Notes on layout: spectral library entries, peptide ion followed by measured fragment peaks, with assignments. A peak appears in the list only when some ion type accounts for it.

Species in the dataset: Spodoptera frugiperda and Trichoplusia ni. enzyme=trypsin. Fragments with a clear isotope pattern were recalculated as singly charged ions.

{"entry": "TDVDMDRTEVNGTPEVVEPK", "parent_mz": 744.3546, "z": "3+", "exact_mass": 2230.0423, "mz_values": [129.10, 147.11, 187.11, 189.09, 199.11, 217.08, 226.16, 227.10, 244.17, 316.15, 326.17, 355.20, 373.21, 425.24, 431.18, 472.28, 554.28, 571.35, 700.39, 797.44, 955.51, 1035.45, 1045.43, 1063.44, 1069.55, 1134.52, 1162.51, 1276.55, 1333.58, 1406.62, 1434.62, 1554.81, 1669.84, 1800.88, 1897.89, 1915.91, 1996.96, 2014.98, 2112.97], "intensity_values": [4, 4, 4, 14, 5, 37, 6, 14, 43, 4, 20, 19, 7, 8, 6, 8, 19, 11, 9, 100, 12, 4, 5, 44, 10, 4, 20, 7, 10, 7, 13, 5, 6, 12, 17, 34, 9, 27, 3], "annotation": ["y1-H2O", "y1", "y3++", "a2", "internal-TP", "b2", "y2-H2O", "internal-PE", "y2", "b3", "internal-PEV", "y3-H2O", "y3", "internal-PEVV", "b4", "y4", "internal-PEVVE", "y5", "y6", "y7", "y9", "a9", "b9-H2O", "b9", "y10", "a10", "b10", "b11", "b12", "a13", "b13", "y14", "y15", "y16", "y17-H2O", "y17", "y18-H2O", "y18", "y19-NH3"]}
Estimated confidence: 99%

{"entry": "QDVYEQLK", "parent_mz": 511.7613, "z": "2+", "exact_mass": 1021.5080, "mz_values": [129.10, 130.09, 136.08, 147.11, 216.10, 226.08, 227.07, 244.09, 258.11, 260.20, 293.11, 325.15, 326.14, 340.68, 343.16, 370.25, 371.23, 388.26, 390.22, 421.17, 488.21, 489.20, 499.29, 517.30, 520.24, 534.26, 617.25, 662.35, 663.34, 680.36, 745.32, 779.44, 858.40, 894.46], "intensity_values": [13, 9, 43, 21, 5, 15, 10, 14, 6, 17, 8, 8, 6, 4, 5, 7, 12, 13, 2, 21, 5, 6, 17, 48, 2, 2, 18, 2, 2, 100, 28, 31, 5, 22], "annotation": ["y1-H2O", "y1-NH3", "imm. Y", "y1", "a2", "b2-H2O", "b2-NH3", "b2", "internal-EQ", "y2", "internal-YE", "b3-H2O", "b3-NH3", "y5++", "b3", "y3-H2O", "y3-NH3", "y3", "y6++", "internal-YEQ", "b4-H2O", "b4-NH3", "y4-H2O", "y4", "internal-VYEQ", "internal-YEQL", "b5-H2O", "y5-H2O", "y5-NH3", "y5", "b6-H2O", "y6", "b7-H2O", "y7"]}
Estimated confidence: 99%

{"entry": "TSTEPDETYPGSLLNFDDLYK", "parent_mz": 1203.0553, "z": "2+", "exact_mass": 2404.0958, "mz_values": [136.07, 171.07, 185.09, 189.09, 213.09, 231.10, 272.12, 310.18, 342.13, 355.20, 401.17, 419.18, 443.18, 468.28, 538.30, 606.24, 653.32, 800.39, 914.43, 1027.51, 1140.59, 1227.63, 1284.66, 1363.69, 1364.68, 1381.70, 1544.77, 1645.81, 1986.93], "intensity_values": [1, 1, 1, 2, 10, 4, 6, 2, 15, 2, 2, 1, 9, 2, 3, 2, 2, 4, 11, 11, 2, 2, 6, 2, 6, 100, 14, 12, 11], "annotation": ["imm. Y", "b2-H2O", "internal-PD-CO", "b2", "internal-PD", "internal-TE", "b3-H2O", "y2", "internal-EPD", "internal-PGSL", "b4-H2O", "b4", "internal-TEPD", "internal-PGSLL", "y4", "internal-PDETY", "y5", "y6", "y7", "y8", "y9", "y10", "y11", "y12-H2O", "y12-NH3", "y12", "y13", "y14", "y17"]}
Estimated confidence: 99%

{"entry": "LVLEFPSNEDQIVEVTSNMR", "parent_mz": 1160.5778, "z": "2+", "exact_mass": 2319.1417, "mz_values": [175.12, 185.17, 213.16, 243.13, 326.24, 342.20, 390.20, 427.29, 455.28, 507.23, 608.28, 707.35, 836.39, 851.40, 935.47, 1048.55, 1176.61, 1291.63, 1420.67, 1621.75, 1701.79, 1718.80, 1865.89], "intensity_values": [3, 8, 18, 11, 8, 5, 4, 3, 4, 4, 11, 4, 15, 3, 22, 9, 8, 10, 4, 8, 3, 100, 8], "annotation": ["y1", "a2", "b2", "internal-LE", "b3", "internal-VLE", "internal-LEF", "a4", "b4", "y4", "y5", "y6", "y7", "y15-NH3++", "y8", "y9", "y10", "y11", "y12", "y14", "y15-NH3", "y15", "y16"]}
Estimated confidence: 99%